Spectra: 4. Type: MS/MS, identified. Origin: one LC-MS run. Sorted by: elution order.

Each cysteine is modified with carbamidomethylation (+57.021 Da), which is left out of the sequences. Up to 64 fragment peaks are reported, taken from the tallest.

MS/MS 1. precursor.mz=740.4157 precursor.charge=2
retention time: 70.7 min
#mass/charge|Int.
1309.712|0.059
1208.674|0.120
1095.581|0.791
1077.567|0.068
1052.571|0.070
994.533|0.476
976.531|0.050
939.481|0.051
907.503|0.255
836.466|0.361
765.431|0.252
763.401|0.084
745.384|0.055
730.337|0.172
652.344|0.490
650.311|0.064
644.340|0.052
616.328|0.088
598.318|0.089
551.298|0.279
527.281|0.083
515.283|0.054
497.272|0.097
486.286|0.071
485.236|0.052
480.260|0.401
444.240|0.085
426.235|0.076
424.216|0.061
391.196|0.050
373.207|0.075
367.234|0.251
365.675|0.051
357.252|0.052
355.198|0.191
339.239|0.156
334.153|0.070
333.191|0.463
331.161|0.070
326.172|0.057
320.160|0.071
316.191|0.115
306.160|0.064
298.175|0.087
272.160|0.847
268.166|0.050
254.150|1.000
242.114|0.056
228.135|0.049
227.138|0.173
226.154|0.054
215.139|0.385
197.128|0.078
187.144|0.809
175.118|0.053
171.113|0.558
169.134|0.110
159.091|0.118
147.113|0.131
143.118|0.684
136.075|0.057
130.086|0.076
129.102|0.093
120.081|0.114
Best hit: GITITSAAITAFWK
Conf.: very high
Could also be: none
Fragment matches: y1 at 147.113, y2 at 333.191, y3 at 480.260, y4 at 551.298, y5 at 652.344, y6 at 765.431, y7 at 836.466, y8 at 907.503, y9 at 994.533, y10 at 1095.581, y11 at 1208.674, y12 at 1309.712, b2 at 171.113, b3 at 272.160, y1-H2O at 129.102, y1-NH3 at 130.086, y9-H2O at 976.531, y10-H2O at 1077.567, b3-H2O at 254.150, b4-H2O at 367.234, a2 at 143.118, IT-CO internal at 187.144, IT-H2O internal at 197.128, IT internal at 215.139, FW-CO internal at 306.160, TAF internal at 320.160, TSAA internal at 331.161, FW internal at 334.153, ITSA internal at 373.207, F immonium at 120.081, W immonium at 159.091

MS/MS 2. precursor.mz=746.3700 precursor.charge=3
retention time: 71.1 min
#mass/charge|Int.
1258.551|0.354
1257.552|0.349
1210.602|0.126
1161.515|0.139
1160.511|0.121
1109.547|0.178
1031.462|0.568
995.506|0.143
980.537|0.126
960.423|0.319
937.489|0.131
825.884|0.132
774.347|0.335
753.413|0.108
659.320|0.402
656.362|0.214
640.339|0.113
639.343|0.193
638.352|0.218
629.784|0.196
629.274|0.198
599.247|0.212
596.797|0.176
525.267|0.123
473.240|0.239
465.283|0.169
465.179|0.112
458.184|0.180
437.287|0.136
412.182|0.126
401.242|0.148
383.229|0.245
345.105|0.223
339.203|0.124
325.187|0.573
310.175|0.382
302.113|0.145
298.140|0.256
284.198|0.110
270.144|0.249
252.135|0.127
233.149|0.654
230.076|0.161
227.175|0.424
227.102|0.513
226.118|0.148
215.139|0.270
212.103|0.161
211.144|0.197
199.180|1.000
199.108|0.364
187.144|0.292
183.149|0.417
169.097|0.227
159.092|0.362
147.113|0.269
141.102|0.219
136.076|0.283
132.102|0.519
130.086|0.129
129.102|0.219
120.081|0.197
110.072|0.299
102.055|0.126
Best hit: LLGSVGEPINPEAWDWYYK
Conf.: very high
Could also be: none
Fragment matches: y1 at 147.113, y2 at 310.175, y3 at 473.240, y4 at 659.320, y5 at 774.347, y6 at 960.423, y7 at 1031.462, y8 at 1160.511, y9 at 1257.552, y9++ at 629.274, b2 at 227.175, b3 at 284.198, b7 at 656.362, b8 at 753.413, b10 at 980.537, y1-H2O at 129.102, y1-NH3 at 130.086, b7-H2O at 638.352, a2 at 199.180, PEA internal at 298.140, PIN internal at 325.187, NPEA internal at 412.182, DWY internal at 465.179, PEAWD internal at 599.247, E immonium at 102.055, Y immonium at 136.076, W immonium at 159.092, y8 iso1 at 1161.515, y9 iso1 at 1258.551

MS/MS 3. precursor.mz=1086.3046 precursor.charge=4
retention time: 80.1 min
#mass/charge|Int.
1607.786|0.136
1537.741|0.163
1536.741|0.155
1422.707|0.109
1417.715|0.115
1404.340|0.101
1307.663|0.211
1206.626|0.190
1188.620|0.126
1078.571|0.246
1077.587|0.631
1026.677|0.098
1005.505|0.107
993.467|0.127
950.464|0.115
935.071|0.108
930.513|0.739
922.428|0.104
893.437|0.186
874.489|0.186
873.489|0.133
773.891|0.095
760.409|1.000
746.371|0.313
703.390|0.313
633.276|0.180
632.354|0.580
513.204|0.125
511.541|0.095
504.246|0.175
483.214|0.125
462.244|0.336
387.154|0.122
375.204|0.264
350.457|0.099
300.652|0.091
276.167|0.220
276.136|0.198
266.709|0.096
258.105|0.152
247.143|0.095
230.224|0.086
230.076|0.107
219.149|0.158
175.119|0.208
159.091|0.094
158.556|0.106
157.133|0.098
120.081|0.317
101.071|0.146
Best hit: VFQEEIFGPVVSITTFKDEAEALAIANDTEFGLGAGLWTR
Conf.: very high
Could also be: none
Fragment matches: y1 at 175.119, y2 at 276.167, y3 at 462.244, y5 at 632.354, y6 at 703.390, y7 at 760.409, y8 at 873.489, y9 at 930.513, y10 at 1077.587, y11 at 1206.626, y12 at 1307.663, y13 at 1422.707, y14 at 1536.741, y15 at 1607.786, b2 at 247.143, b3 at 375.204, b4 at 504.246, b5 at 633.276, b6 at 746.371, b7 at 893.437, b8 at 950.464, y11-H2O at 1188.620, a2 at 219.149, ND internal at 230.076, FQ internal at 276.136, QEE internal at 387.154, Q immonium at 101.071, F immonium at 120.081, W immonium at 159.091, y14 iso1 at 1537.741

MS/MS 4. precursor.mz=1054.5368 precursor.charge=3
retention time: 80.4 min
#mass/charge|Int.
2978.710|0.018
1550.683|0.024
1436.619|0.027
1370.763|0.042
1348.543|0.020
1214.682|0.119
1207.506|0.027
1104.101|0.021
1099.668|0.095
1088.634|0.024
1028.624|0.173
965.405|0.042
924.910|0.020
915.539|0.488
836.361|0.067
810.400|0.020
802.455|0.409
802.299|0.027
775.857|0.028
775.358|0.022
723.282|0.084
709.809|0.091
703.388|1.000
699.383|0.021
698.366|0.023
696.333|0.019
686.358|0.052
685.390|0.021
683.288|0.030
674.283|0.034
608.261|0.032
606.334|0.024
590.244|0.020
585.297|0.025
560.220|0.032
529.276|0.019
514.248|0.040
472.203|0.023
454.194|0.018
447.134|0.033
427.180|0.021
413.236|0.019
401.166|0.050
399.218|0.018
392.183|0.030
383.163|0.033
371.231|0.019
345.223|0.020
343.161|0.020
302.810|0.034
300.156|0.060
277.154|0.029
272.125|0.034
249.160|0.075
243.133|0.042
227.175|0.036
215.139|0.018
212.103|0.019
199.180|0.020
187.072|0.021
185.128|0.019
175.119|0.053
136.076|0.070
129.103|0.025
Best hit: YIDSEDIENQGTALLEGVDAILVPGGFGLR
Conf.: very high
Could also be: none
Fragment matches: y1 at 175.119, y3 at 345.223, y6 at 606.334, y7 at 703.388, y8 at 802.455, y9 at 915.539, y10 at 1028.624, y11 at 1099.668, y12 at 1214.682, y14 at 1370.763, b2 at 277.154, b3 at 392.183, b5 at 608.261, b6 at 723.282, b7 at 836.361, b8 at 965.405, b10 at 1207.506, b13 at 1436.619, y7-NH3 at 686.358, b5-H2O at 590.244, b12-NH3 at 1348.543, a2 at 249.160, AL internal at 185.128, EG internal at 187.072, LL-CO internal at 199.180, PGG internal at 212.103, IE-CO internal at 215.139, LL internal at 227.175, IE internal at 243.133, GVD internal at 272.125, LEG internal at 300.156, GVDA internal at 343.161, EGVD internal at 401.166, LLEG internal at 413.236, DSED internal at 447.134, DIEN internal at 472.203, PGGFGL internal at 529.276, Y immonium at 136.076

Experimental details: Digestion was done with trypsin.